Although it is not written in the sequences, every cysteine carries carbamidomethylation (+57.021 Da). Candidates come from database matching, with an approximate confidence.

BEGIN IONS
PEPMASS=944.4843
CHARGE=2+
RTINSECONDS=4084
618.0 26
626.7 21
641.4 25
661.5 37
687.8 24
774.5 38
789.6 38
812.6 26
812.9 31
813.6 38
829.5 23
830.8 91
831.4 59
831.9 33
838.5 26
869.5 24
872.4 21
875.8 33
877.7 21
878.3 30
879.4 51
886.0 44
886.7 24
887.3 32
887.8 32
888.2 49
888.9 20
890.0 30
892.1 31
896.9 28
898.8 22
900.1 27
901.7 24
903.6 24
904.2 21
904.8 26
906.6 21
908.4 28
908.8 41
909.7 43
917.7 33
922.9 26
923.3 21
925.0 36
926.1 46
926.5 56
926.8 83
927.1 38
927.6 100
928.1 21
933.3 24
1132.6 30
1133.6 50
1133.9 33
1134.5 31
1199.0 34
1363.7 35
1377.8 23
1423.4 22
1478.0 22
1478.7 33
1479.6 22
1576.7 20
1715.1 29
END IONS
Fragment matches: 661.5 is y(5), 774.5 is y(6) +L, 1132.6 is y(9) +PTC, 1576.7 is y(13), 838.5 is y(14)^2+ +V, 641.4 is b(6), 829.5 is y(14)-18^2+
Top candidate: VLVVDDDPTCLMILER
Estimated confidence: fairly confident, 90%
Modifications: only the fixed ones
Formula: C81H138N20O27S2
Precursor error: +3.1 ppm
Matched intensity: 9%
Backbone bonds with an ion: 6 of 15
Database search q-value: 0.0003
Stretches of unproven order: V1-L2, V4-D6, P8-C10, M12-R16

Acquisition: The material is from Arabidopsis thaliana. Seedlings grown 12 days on Cu-sufficient or Cu-deficient plates; TST-AGO1 complexes purified on Strep-Tactin XT; short SDS-PAGE, in-gel trypsin digestion, C18 desalting; nanoLC C18 60 min gradient, Orbitrap Fusion positive DDA Top50 with CID ion-trap MS/MS. Recorded for this sample: strain: Col-0; material: seedlings; time: 12 days growth; extract: Strep-Tactin affinity purification of TST-AGO1 complexes. The peptides result from digestion with trypsin. Spectra were acquired by CID fragmentation; the instrument was Orbitrap Fusion. The fragment scans are low resolution (about ±0.5 m/z).